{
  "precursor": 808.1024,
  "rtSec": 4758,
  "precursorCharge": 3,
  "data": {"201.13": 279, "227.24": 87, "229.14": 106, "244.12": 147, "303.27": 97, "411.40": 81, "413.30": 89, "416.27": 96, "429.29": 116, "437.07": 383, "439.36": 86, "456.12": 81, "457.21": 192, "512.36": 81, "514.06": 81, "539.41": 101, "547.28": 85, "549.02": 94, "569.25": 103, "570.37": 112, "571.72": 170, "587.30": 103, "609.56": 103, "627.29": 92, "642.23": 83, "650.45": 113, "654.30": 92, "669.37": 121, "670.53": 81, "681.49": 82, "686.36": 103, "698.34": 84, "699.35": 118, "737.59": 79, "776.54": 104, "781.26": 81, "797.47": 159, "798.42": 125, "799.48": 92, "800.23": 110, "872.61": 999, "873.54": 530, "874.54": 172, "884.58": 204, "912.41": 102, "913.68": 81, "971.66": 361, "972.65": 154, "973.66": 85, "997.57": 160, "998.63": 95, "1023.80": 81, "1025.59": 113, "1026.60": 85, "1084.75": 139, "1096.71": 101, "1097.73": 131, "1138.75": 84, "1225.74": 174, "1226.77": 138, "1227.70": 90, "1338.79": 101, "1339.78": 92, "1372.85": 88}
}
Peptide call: SLIDPDGGELVELIVPETEIGVK
How sure: almost certain
Modified residues: none; Calculated monoisotopic mass: 2421.2890 Da; Mass error: -1.5 ppm; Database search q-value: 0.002; Cleavage: one end was not made by the enzyme; Stretches of unproven order: S1-L2, I3-D4, P5-E9, P16-E19, G21-V22
Fragment matches:
201.13: b2+
303.27: y3+
411.40: b4-H2O+
416.27: y4+
429.29: b4+
437.07: y8++
549.02: b11++
737.59: b8-H2O+
872.61: y8+
873.54: y8+ isotope
884.58: b9+
971.66: y9+
972.65: y9+ isotope
997.57: b10+
998.63: b10+ isotope
1084.75: y10+
1096.71: b11+
1138.75: b22++
1225.74: b12+
1226.77: b12+ isotope
1338.79: b13+
1339.78: b13+ isotope

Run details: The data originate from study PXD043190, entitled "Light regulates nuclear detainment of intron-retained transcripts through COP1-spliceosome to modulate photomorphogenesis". The sample was obtained from Arabidopsis thaliana. Experimental condition: genotype: DCS4 overexpression (Flag tag); treatment: immunoprecipitation bait DCS4 (Flag tag). Proteins were proteolysed with trypsin. How were the spectra acquired? On Orbitrap Fusion, using HCD. Fragment m/z values are accurate only to about 0.5.